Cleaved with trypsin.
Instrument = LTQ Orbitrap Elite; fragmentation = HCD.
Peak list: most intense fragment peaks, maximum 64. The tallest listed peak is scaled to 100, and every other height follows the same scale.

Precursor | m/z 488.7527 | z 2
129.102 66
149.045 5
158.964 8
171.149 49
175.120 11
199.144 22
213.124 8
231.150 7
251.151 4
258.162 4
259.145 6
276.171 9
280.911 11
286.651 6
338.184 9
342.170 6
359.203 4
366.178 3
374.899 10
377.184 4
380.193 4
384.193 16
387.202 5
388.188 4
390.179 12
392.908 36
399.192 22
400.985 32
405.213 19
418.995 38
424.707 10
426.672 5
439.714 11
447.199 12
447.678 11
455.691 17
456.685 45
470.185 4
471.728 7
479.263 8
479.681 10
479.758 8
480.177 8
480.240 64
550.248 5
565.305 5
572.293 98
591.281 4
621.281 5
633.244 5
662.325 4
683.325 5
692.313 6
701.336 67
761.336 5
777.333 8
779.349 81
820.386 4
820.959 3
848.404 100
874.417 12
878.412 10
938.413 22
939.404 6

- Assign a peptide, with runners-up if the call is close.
  KFEPHYR
Match probability: 0.99
Competing matches: none found

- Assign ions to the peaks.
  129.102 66 none
149.045 5 none
158.964 8 none
171.149 49 none
175.120 11 y1
199.144 22 none
213.124 8 none
231.150 7 none
251.151 4 none
258.162 4 b2-H2O
259.145 6 b2-NH3
276.171 9 b2
280.911 11 none
286.651 6 y4++
338.184 9 y2
342.170 6 y5-H2O++
359.203 4 none
366.178 3 none
374.899 10 none
377.184 4 none
380.193 4 none
384.193 16 none
387.202 5 b3-H2O
388.188 4 b3-NH3
390.179 12 none
392.908 36 none
399.192 22 none
400.985 32 none
405.213 19 b3
418.995 38 none
424.707 10 y6++
426.672 5 none
439.714 11 none
447.199 12 none
447.678 11 none
455.691 17 none
456.685 45 none
470.185 4 none
471.728 7 none
479.263 8 none
479.681 10 none
479.758 8 none
480.177 8 none
480.240 64 precursor-NH3++
550.248 5 none
565.305 5 none
572.293 98 y4
591.281 4 none
621.281 5 none
633.244 5 none
662.325 4 none
683.325 5 y5-H2O
692.313 6 none
701.336 67 y5
761.336 5 none
777.333 8 none
779.349 81 none
820.386 4 none
820.959 3 none
848.404 100 y6
874.417 12 none
878.412 10 none
938.413 22 none
939.404 6 none

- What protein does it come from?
  Small ribosomal subunit protein eS24A (rps2401, O13784), residues 84 to 90; number of other genes with the same peptide: 1.